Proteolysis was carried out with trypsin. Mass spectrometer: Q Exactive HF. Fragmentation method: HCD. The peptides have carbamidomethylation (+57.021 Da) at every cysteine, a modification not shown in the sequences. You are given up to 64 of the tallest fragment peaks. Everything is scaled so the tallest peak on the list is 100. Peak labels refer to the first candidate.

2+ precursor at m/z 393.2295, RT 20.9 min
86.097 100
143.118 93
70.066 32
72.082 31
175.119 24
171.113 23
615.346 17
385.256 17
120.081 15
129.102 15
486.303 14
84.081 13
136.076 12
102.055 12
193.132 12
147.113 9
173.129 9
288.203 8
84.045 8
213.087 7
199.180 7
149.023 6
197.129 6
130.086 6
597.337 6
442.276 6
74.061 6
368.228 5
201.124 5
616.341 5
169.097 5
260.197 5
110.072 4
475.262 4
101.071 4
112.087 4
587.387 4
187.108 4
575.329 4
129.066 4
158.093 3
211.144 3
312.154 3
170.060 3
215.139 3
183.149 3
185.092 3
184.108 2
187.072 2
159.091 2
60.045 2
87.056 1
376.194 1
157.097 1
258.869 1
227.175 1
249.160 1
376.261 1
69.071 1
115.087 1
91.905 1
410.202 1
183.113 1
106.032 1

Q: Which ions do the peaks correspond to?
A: 175.119 [y1], 288.203 [y2], 385.256 [y3], 486.303 [y4], 615.346 [y5], 171.113 [b2], 158.093 [y1-NH3], 368.228 [y3-NH3], 597.337 [y5-H2O], 143.118 [a2], 183.149 [internal-PL-CO], 211.144 [internal-PL], 70.066 [immonium P], 74.061 [immonium T], 84.045 [immonium E-H2O], 86.097 [immonium L/I], 102.055 [immonium E], 112.087 [immonium R-NH3]

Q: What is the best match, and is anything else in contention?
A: GLETPLR
Est. probability: 98%
Alternative assignments: -